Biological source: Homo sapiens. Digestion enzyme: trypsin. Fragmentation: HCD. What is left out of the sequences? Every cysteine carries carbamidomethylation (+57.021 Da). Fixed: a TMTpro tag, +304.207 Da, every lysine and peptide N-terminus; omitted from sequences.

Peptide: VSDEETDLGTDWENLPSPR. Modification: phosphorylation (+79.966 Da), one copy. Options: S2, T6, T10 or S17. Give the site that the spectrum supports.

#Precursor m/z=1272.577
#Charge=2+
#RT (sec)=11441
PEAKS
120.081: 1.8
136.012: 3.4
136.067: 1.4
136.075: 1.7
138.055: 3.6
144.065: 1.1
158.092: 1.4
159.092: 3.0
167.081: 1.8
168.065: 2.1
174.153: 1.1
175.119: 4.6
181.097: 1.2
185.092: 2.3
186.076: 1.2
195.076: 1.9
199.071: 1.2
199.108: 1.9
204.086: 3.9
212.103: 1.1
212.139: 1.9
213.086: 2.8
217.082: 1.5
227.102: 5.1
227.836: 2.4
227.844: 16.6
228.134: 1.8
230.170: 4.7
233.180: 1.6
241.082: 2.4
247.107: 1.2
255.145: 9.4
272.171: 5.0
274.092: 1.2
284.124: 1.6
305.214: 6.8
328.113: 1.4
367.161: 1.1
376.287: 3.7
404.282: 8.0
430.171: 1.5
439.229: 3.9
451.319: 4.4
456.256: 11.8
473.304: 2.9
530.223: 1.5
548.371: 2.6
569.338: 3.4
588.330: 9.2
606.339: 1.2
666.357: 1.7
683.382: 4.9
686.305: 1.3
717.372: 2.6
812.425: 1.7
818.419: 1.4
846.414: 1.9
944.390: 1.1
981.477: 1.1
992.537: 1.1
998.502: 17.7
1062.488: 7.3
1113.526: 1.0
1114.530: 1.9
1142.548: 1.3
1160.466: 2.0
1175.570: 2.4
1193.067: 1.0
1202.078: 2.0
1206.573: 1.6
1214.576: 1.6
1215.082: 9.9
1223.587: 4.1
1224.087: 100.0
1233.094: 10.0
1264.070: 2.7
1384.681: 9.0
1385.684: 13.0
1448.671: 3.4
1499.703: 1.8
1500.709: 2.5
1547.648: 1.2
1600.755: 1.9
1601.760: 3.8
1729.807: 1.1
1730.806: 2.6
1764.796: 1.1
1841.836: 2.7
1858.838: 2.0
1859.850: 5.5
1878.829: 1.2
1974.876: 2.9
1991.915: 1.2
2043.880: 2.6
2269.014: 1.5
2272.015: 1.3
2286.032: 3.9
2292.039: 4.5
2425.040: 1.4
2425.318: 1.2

The site is S2, that is, VS(+79.97)DEETDLGTDWENLPSPR. Checked against b3 at 686.305, y14 at 1600.755 and y16 at 1858.838: S2 fits, no fit for T6. Ion evidence (b7 at 1160.466, y12 at 1384.681 and y16 at 1858.838) fits S2, not T10. Localization to S2 is in line with y4 at 456.256, y8 at 998.502 and y12 at 1384.681; localization to S17 is not.

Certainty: high
Peaks accounted for: y1-NH3 = 158.09, immonium W = 159.09, y1 = 175.12, y2-NH3 = 255.15, y2 = 272.17, tag ion = 305.21, a1 = 376.29, b1 = 404.28, internal WEN = 430.17, y4-NH3 = 439.23, y4 = 456.26, b2-H3PO4 = 473.30, y5 = 569.34, b3-H3PO4 = 588.33, y6-NH3 = 666.36, y6 = 683.38, b3 = 686.31, b4-H3PO4 = 717.37, y7 = 812.43, b5-H3PO4 = 846.41, b5 = 944.39, y8-NH3 = 981.48, y8 = 998.50, b7-H3PO4 = 1062.49, y9 = 1113.53, b7 = 1160.47, b8-H3PO4 = 1175.57, y10 = 1214.58, p-H3PO4 2+ = 1223.59, p-NH3 2+ = 1264.07, y12 = 1384.68, y12 M+1 = 1385.68, b11-H3PO4 = 1448.67, y13 = 1499.70, y13 M+1 = 1500.71, y14 = 1600.76, y15 = 1729.81, y16 = 1858.84